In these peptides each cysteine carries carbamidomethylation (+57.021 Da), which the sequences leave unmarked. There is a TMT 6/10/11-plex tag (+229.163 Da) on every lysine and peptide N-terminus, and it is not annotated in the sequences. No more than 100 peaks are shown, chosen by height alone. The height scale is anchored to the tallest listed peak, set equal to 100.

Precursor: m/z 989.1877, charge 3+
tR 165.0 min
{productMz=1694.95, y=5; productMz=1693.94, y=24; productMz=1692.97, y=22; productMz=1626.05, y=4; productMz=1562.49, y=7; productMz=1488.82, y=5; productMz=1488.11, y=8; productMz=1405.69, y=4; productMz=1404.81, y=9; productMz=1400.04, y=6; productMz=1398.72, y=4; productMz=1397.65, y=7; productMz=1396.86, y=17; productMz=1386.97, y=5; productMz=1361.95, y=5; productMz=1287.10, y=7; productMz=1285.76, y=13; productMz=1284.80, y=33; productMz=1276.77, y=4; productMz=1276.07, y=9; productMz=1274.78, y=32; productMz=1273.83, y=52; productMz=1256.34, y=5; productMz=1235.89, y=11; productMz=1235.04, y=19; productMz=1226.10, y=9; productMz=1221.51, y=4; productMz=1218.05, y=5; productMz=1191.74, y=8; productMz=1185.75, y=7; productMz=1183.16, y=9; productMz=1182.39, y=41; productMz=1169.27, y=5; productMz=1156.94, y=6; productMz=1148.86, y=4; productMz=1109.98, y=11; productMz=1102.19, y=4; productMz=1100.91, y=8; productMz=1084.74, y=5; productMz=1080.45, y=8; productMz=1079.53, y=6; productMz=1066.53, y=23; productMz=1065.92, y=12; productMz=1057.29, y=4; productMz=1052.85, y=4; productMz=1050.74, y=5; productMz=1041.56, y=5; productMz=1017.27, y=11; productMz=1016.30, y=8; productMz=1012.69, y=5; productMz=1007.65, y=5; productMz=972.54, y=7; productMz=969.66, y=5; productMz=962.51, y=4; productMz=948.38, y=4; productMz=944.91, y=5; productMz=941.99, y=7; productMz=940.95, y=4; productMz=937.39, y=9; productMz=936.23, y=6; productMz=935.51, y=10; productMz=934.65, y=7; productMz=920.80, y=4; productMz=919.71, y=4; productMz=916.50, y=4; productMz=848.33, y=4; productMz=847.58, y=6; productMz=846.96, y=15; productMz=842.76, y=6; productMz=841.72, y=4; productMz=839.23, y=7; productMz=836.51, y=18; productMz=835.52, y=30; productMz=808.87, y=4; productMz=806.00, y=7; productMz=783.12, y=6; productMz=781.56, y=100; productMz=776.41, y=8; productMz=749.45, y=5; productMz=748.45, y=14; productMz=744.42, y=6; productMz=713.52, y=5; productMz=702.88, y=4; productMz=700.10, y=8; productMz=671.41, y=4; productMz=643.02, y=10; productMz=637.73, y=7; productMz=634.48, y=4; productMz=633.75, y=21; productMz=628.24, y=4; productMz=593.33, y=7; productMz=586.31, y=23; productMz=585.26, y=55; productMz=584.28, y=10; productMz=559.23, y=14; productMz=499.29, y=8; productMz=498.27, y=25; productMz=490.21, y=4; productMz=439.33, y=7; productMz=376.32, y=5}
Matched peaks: y4 498.27, y5 +S 585.26, y6 +Y 748.45, y7 +S 835.52, y8 +V 934.65, y11 +PEL 1273.83, y12 +M 1404.81, y12 2+ 702.88, b3 +DIT 559.23, b5 +PG 713.52, b8 +EEL 1084.74, b9 +T 1185.75, b10 +V 1284.80, b10 2+ 643.02, b12 2+ +NY 781.56, b13 +M 1692.97, b13 2+ 846.96, b16 2+ +PEL 1016.30, b17 2+ +V 1065.92, b18 2+ +S 1109.98, b20 2+ +YS 1235.04, b18-H2O 2+ 1100.91, b19-H2O 2+ 1182.39, b20-H2O 2+ or b20-NH3 2+ 1226.10, y4 isotope 499.29, y5 isotope 586.31, y6 isotope 749.45, y7 isotope 836.51, y11 isotope 1274.78, b10 isotope 1285.76, y12 isotope 1405.69, b13 isotope 1693.94
ID: DITPGEELTVNYMPELVSYSPLIR
Certainty: 0.99
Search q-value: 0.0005
Source protein: SET domain-containing protein (PAPYR_1816, A0ABQ8UWG2)
Position in protein: 508-531
Species: Paratrimastix pyriformis
Neutral mass: 2964.541 Da
Order taken from the database: D1-T3, P4-G5, E6-L8, N11-Y12, P14-L16, P21-R24

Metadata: Organism: Paratrimastix pyriformis. Experimental condition: material: cells; tmt channels: differential centrifugation subcellular fractions (LOPIT). Enzyme used for proteolysis: trypsin. MS2 spectra: CID, acquired on Orbitrap Fusion. Low-resolution MS/MS; allow 0.5 m/z on fragment masses.